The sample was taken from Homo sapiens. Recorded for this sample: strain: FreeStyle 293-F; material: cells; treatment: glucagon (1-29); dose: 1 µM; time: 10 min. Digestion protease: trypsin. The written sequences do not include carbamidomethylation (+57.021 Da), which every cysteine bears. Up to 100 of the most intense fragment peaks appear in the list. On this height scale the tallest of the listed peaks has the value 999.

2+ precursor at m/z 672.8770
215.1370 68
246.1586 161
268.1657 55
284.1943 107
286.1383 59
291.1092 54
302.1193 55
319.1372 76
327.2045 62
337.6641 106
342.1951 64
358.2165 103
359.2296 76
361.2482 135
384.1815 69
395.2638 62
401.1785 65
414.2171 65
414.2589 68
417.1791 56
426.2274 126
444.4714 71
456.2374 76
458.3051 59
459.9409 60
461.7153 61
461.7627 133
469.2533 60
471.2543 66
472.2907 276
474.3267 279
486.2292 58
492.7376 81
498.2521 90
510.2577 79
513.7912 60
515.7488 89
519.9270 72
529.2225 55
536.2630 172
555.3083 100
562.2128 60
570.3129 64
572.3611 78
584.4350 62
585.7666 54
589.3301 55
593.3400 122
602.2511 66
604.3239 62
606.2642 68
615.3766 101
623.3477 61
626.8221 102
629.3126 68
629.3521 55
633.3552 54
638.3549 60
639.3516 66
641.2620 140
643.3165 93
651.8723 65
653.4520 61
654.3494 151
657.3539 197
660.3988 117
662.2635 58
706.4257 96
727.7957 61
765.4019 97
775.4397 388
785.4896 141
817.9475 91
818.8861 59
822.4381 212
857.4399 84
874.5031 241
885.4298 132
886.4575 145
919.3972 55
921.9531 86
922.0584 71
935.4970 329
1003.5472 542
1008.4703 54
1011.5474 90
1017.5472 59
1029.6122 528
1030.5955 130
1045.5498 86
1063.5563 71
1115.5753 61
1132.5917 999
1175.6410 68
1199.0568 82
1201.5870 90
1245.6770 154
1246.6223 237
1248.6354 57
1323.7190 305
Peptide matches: {"VLEEVDWLITK": "near certain"}
Mods: none
Error: +4.3 ppm
Matched intensity: 26%
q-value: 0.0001
Protein: Fanconi anemia group I protein (FANCI, Q9NVI1)
Position in protein: 1095-1105
Taxon: Homo sapiens
Assigned peaks:
ion	m/z
y3	361.2482
b4	471.2543
y4	474.3267
b5	570.3129
y10++	623.3477
y5	660.3988
y6	775.4397
y7	874.5031
y8	1003.5472
y9-NH3	1115.5753
y9	1132.5917
y10	1245.6770